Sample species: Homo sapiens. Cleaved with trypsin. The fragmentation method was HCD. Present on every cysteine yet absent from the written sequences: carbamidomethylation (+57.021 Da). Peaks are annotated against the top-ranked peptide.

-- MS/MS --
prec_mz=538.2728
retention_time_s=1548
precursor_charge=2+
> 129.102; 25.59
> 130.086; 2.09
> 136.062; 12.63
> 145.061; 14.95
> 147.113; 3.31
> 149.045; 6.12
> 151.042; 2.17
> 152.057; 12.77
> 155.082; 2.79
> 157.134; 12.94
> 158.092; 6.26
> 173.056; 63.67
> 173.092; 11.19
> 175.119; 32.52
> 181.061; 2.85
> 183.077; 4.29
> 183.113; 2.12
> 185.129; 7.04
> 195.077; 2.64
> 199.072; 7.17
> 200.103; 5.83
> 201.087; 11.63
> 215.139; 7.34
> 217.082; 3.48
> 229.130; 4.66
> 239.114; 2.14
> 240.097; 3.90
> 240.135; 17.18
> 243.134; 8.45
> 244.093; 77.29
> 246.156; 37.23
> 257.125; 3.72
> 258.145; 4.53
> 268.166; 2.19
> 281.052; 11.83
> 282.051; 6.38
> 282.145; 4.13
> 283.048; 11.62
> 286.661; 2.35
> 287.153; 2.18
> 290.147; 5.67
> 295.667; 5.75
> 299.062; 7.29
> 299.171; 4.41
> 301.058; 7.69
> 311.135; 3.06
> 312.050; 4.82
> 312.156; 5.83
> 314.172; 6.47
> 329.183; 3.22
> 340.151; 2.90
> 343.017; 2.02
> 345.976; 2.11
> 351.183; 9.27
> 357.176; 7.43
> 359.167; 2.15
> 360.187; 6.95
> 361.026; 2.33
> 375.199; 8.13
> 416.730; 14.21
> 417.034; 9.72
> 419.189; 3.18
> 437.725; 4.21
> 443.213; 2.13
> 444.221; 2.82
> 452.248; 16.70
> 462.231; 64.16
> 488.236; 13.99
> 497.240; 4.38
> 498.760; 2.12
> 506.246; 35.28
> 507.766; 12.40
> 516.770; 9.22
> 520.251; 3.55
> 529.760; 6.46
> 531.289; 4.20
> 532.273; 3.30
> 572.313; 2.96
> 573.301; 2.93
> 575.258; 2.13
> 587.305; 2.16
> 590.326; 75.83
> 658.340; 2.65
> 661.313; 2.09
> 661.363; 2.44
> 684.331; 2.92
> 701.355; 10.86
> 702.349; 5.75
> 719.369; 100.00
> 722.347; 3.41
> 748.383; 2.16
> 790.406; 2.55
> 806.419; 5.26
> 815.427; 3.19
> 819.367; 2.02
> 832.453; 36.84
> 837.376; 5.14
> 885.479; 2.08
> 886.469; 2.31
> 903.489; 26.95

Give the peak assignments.
a(1) at 145.061, int AL-CO at 157.134, y(1)-NH3 at 158.092, b(1) at 173.056, int EA-CO at 173.092, y(1) at 175.119, int EA-H2O at 183.077, int AL at 185.129, int SE-H2O at 199.072, int EA at 201.087, int LE-CO at 215.139, int SE at 217.082, y(2)-NH3 at 229.130, int EK-H2O at 240.135, int LE at 243.134, b(2) at 244.093, y(2) at 246.156, int EK at 258.145, y(5)-H2O++ at 286.661, y(5)-NH3++ at 287.153, y(5)++ at 295.667, int ALE at 314.172, a(3) at 329.183, b(3) at 357.176, y(6)++ at 360.187, y(3) at 375.199, y(7)++ at 416.730, y(4)-H2O at 444.221, y(8)++ at 452.248, y(4) at 462.231, precursor-NH3++ at 529.760, y(5)-H2O at 572.313, y(5)-NH3 at 573.301, y(5) at 590.326, y(6)-NH3 at 702.349, y(6) at 719.369, y(7)-NH3 at 815.427, y(7) at 832.453, y(8)-H2O at 885.479, y(8)-NH3 at 886.469, y(8) at 903.489

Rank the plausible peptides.
(+43.01)-EALEKSEAR
Probability correct: 99%

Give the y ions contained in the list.
y1, y2, y3, y4, y5, y6, y7 and y8.

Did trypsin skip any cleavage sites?
Total missed: 1 (after K5).